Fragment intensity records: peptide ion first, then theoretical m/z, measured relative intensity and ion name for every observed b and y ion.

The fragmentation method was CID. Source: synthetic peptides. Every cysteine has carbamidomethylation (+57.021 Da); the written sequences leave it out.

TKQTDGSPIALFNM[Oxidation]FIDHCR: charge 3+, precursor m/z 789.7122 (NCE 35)
230.132|80(b4++) 230.150|80(b2) 236.608|19(y3++) 287.645|20(b5++) 294.121|13(y4++)
316.156|11(b6++) 335.150|50(y2) 350.663|6(y5++) 358.208|181(b3) 408.198|2(b8++)
459.256|53(b4) 472.209|164(y3) 497.715|29(y7++) 500.259|34(b10++) 554.737|48(y8++)
574.283|253(b5) 587.235|164(y4) 628.271|95(y9++) 630.335|55(b12++) 631.305|59(b6)
684.813|67(y10++) 687.357|59(b13++) 700.320|149(y5) 718.337|541(b7) 720.332|155(y11++)
815.389|32(b8) 825.400|368(y13++) 847.388|90(y6) 868.916|60(y14++) 897.427|999(y15++)
928.473|34(b9) 948.464|42(b17++) 954.940|469(y16++) 994.423|98(y7) 999.511|47(b10)
1016.993|40(b18++) 1097.009|44(b19++) 1108.466|70(y8) 1112.595|81(b11) 1133.541|9(y19++)
1255.535|62(y9) 1368.619|31(y10) 1373.706|9(b13) 1552.740|3(y12) 1649.793|11(y13)
1667.810|9(b15)

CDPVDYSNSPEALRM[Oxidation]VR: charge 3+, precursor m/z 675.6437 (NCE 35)
211.115|1(y3++) 274.187|1(y2) 276.065|98(b2) 289.166|1(y4++) 373.118|10(b3)
381.226|5(y6++) 421.223|1(y3) 445.747|1(y7++) 472.186|21(b4) 494.274|9(y8++)
537.790|16(y9++) 577.324|2(y4) 587.213|37(b5) 594.811|24(y10++) 638.327|73(y11++)
690.408|2(y5) 719.859|153(y12++) 750.276|20(b6) 761.445|3(y6) 777.372|180(y13++)
826.907|50(y14++) 837.308|7(b7) 875.433|999(y15++) 876.372|208(b15++) 925.906|2(b16++)
951.351|5(b8) 987.540|1(y8) 1038.383|2(b9) 1074.572|1(y9) 1264.479|1(b11)

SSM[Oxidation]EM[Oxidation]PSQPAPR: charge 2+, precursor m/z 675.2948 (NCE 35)
272.172|118(y2) 322.107|17(b3) 328.180|3(y6++) 343.209|17(y3) 440.262|799(y4)
450.224|5(y8++) 451.149|54(b4) 514.745|2(y9++) 568.320|92(y5) 588.263|178(y10++)
598.185|441(b5) 631.779|30(y11++) 655.352|27(y6) 695.237|9(b6) 752.405|999(y7)
782.270|48(b7) 899.440|137(y8) 910.328|392(b8) 1007.381|11(b9) 1028.483|96(y9)
1078.418|119(b10) 1175.471|9(b11) 1175.518|9(y10)

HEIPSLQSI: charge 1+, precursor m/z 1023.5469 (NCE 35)
347.193|17(y3) 380.193|69(b3) 460.277|20(y4) 477.246|21(b4) 547.309|6(y5)
564.278|60(b5) 644.361|999(y6) 677.362|176(b6) 757.445|358(y7) 805.420|380(b7)
886.488|16(y8) 892.452|201(b8)

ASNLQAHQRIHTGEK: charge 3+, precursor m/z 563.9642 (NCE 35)
159.076|8(b2) 167.092|6(y3++) 273.119|79(b3) 276.155|12(y2) 286.145|6(y5++)
333.177|25(y3) 386.203|73(b4) 420.738|64(y7++) 425.712|25(b8++) 434.225|81(y4)
484.767|163(y8++) 503.762|95(b9++) 514.262|83(b5) 553.297|470(y9++) 560.305|5(b10++)
571.283|63(y5) 585.299|25(b6) 588.815|396(y10++) 628.834|108(b11++) 652.845|653(y11++)
679.358|58(b12++) 684.367|63(y6) 707.869|52(b13++) 709.387|754(y12++) 722.358|102(b7)
766.408|999(y13++) 772.390|650(b14++) 809.924|192(y14++) 840.469|13(y7) 850.417|27(b8)
968.527|11(y8) 1006.518|6(b9) 1105.586|3(y9) 1119.602|12(b10) 1176.623|2(y10)